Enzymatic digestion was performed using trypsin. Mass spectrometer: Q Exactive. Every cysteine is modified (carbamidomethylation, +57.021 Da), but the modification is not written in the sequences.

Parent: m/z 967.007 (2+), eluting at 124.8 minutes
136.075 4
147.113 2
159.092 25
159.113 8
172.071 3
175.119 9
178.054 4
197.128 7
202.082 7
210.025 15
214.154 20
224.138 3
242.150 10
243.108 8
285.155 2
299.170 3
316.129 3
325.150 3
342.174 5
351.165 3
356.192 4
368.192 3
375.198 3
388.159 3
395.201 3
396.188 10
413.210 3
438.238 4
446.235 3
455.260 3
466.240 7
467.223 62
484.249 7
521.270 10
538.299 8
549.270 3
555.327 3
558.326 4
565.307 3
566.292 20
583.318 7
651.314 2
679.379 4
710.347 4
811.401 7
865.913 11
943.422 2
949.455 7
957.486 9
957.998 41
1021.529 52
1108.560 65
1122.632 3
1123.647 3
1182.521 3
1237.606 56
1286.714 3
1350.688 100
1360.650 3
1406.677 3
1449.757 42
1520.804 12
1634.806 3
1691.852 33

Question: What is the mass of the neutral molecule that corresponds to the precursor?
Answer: The calculation (m/z − 1.00728) × 2 returns 1931.999 Da.

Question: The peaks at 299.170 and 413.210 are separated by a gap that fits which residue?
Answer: Gap of 114.040 observed, consistent with residue mass 114.043 for asparagine (N).

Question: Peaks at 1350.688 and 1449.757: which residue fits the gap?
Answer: The residue matching the gap of 99.069 is valine (V), residue mass 99.068.

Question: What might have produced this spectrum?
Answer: QIGNAVLESPLTTYAAER
Match confidence: near certain

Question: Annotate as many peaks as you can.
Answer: {"175.119": "y1", "375.198": "y3", "446.235": "y4", "710.347": "y6", "811.401": "y7", "1021.529": "y9", "1108.560": "y10", "1237.606": "y11", "1350.688": "y12", "1449.757": "y13", "1520.804": "y14", "1691.852": "y16", "242.150": "b2", "299.170": "b3", "413.210": "b4", "484.249": "b5", "583.318": "b6", "224.138": "b2-H2O", "395.201": "b4-H2O", "396.188": "b4-NH3", "466.240": "b5-H2O", "467.223": "b5-NH3", "565.307": "b6-H2O", "566.292": "b6-NH3", "679.379": "b7-NH3", "214.154": "a2", "555.327": "a6", "957.998": "prec-H2O(2+)", "172.071": "int GN", "243.108": "int GNA", "285.155": "int IGN", "342.174": "int GNAV", "356.192": "int IGNA", "136.075": "Imm-Y"}

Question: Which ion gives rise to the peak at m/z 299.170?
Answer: It is b3 at m/z 299.170: the first 3 residues (QIG), charge 1+.

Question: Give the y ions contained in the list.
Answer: y1, y3, y4, y6, y7, y9, y10, y11, y12, y13, y14 and y16.

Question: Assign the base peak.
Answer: At m/z 1350.688 the ion is y12, which denotes the last 12 residues (LESPLTTYAAER), charge 1+.